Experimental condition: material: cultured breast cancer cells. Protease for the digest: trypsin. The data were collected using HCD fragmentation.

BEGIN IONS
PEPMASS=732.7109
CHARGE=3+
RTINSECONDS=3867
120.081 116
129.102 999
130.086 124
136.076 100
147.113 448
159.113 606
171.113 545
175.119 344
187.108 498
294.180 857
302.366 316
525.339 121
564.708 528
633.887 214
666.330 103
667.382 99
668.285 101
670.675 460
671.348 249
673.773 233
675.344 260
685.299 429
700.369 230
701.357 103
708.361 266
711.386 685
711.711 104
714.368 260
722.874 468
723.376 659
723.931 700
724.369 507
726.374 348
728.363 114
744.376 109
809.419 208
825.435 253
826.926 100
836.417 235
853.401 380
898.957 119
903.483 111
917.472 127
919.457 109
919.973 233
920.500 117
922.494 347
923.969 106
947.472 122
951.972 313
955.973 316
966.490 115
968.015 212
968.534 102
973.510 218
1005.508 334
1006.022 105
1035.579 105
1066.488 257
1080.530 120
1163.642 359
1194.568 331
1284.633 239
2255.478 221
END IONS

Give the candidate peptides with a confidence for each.
- SVVNM[Oxidation]KEIVTDKQDALDFK	99%

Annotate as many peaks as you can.
147.11 -> y1, 294.18 -> y2, 708.36 -> y6, 836.42 -> y7, 825.44 -> y14++, 898.96 -> y15++, 955.97 -> y16++, 1005.51 -> y17++, 670.68 -> y17+++, 187.11 -> b2, 675.34 -> b6, 917.47 -> b8, 951.97 -> b17++, 129.10 -> y1-H2O, 130.09 -> y1-NH3, 947.47 -> y8-NH3, 973.51 -> y17-CH4SO++, 159.11 -> a2, 120.08 -> F immonium